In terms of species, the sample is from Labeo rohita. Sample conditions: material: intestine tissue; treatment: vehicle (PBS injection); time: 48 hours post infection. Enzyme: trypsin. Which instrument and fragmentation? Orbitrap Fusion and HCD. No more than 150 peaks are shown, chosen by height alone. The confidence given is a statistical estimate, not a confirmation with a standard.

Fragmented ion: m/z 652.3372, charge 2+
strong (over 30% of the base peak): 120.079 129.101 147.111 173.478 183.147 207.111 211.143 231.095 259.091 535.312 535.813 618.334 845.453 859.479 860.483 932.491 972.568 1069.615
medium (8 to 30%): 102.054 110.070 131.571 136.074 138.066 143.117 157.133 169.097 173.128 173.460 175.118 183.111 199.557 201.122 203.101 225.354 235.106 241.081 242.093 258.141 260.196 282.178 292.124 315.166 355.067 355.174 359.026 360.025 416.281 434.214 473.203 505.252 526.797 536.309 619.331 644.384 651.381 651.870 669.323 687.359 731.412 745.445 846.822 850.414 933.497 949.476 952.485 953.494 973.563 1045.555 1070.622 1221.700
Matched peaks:
a1: 102.054
y1: 175.118
a2: 231.095
b2-H2O: 241.081
b2: 259.091
internal-LSN: 315.166
y3: 434.214
y4: 505.252
y5: 618.334
y6: 731.412
y7: 845.453
y8: 932.491
y8 13C: 933.497
Top hit: EELSNILAQMR
Confidence: confident
PTMs: none | Elemental formula: C54H94N16O19S | Calculated mass: 1302.6602 Da | Precursor mass error: -0.3 ppm | Backbone bonds with an ion: 8 of 10 | From protein: 60S ribosomal protein L36 (ROHU_007020, A0A498P165) | Location: 88-98
Probable co-eluting peptide: SFPLNTDLGVLK (2+), giving y1 147.111, b2 235.106, y2 260.196, y4 416.281, y7 745.445, y8 859.479, y9 972.568, y10 1069.615